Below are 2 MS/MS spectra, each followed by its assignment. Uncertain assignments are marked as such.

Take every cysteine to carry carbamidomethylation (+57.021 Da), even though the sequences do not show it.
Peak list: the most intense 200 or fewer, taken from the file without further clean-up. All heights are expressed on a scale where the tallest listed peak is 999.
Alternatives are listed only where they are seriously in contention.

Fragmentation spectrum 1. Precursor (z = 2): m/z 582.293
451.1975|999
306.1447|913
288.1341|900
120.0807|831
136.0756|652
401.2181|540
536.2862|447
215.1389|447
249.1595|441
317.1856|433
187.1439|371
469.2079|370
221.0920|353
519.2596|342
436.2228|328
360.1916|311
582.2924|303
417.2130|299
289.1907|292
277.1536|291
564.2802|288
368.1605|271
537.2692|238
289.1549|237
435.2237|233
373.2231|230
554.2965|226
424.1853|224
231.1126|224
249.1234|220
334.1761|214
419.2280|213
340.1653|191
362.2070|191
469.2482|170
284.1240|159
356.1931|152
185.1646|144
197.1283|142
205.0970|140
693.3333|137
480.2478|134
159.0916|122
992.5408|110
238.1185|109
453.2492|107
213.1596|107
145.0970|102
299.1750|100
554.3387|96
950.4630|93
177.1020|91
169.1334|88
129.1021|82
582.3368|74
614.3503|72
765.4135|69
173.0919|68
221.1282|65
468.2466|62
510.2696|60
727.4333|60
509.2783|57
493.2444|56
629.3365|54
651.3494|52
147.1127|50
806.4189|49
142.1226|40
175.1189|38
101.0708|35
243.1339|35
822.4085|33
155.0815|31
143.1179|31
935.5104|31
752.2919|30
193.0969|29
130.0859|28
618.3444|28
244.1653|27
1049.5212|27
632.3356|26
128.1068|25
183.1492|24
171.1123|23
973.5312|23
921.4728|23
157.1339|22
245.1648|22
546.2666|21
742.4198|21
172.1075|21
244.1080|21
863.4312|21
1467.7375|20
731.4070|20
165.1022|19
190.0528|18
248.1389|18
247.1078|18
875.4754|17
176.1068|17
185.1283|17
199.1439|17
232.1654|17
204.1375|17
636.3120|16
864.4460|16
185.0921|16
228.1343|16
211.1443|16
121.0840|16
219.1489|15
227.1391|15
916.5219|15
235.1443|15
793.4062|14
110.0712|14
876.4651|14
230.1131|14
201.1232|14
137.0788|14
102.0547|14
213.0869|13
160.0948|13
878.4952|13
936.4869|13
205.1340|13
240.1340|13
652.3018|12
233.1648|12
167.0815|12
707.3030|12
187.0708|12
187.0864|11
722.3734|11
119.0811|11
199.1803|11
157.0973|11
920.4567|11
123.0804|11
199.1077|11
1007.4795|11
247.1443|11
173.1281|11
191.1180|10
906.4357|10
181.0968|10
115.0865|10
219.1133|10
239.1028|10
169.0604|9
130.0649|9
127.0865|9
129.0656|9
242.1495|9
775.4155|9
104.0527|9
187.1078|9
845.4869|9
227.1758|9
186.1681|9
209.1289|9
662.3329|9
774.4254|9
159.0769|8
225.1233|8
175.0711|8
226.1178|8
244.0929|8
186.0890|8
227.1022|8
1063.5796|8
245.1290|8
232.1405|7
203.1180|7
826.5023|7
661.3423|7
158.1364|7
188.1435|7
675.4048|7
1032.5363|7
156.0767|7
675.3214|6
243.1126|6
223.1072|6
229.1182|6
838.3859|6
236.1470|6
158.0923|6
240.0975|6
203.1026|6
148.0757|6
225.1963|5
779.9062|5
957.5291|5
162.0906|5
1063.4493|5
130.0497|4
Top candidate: unassigned

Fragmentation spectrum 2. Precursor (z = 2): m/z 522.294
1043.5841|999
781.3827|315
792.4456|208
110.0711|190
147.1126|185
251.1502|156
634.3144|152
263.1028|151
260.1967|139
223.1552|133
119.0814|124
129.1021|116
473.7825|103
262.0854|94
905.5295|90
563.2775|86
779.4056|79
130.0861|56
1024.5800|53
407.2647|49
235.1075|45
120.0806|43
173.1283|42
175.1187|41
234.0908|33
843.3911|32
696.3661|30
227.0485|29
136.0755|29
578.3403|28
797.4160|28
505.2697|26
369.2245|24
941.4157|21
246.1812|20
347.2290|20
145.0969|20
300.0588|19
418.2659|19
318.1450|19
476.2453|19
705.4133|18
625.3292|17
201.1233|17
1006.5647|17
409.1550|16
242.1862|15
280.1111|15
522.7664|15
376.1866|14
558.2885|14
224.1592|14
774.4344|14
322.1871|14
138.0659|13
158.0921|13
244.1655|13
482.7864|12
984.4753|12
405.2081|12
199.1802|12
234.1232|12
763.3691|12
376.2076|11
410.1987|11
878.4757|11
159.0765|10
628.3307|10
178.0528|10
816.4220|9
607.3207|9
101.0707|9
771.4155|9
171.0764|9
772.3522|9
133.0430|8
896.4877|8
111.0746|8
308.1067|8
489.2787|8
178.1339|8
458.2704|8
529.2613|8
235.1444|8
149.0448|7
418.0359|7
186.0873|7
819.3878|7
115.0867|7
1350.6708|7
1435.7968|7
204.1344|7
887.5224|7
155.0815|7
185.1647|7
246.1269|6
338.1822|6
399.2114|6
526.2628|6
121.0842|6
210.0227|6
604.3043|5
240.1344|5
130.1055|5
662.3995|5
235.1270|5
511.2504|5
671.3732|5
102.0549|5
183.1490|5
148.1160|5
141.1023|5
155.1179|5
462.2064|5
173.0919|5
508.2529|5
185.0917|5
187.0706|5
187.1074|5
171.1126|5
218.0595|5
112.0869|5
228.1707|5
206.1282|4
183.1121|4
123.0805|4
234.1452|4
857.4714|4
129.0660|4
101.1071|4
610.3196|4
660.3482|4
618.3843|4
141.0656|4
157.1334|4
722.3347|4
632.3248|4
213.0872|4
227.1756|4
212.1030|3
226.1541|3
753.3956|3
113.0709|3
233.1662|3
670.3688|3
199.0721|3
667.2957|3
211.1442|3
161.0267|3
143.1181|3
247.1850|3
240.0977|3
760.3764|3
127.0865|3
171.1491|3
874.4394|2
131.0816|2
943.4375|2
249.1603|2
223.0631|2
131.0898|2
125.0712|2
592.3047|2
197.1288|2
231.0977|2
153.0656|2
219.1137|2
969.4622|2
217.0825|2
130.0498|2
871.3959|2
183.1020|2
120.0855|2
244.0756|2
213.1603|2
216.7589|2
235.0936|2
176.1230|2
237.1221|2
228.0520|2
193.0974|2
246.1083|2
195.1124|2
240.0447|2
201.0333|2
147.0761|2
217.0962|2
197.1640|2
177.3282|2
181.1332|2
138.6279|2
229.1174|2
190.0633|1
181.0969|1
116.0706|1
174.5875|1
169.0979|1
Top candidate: not identified

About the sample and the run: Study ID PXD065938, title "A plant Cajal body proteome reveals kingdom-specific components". The sample was prepared from Nicotiana benthamiana. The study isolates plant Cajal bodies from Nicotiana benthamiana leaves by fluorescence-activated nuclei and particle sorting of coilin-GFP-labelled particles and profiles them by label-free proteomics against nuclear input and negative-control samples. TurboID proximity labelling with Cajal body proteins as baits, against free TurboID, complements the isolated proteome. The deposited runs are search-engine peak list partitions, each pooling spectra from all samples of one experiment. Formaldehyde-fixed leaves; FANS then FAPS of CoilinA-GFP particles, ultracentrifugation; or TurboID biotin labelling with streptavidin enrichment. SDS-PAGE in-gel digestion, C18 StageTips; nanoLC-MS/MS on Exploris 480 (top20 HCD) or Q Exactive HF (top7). Peptides were produced with trypsin as the protease. Fragments with a clear isotope pattern were recalculated as singly charged ions.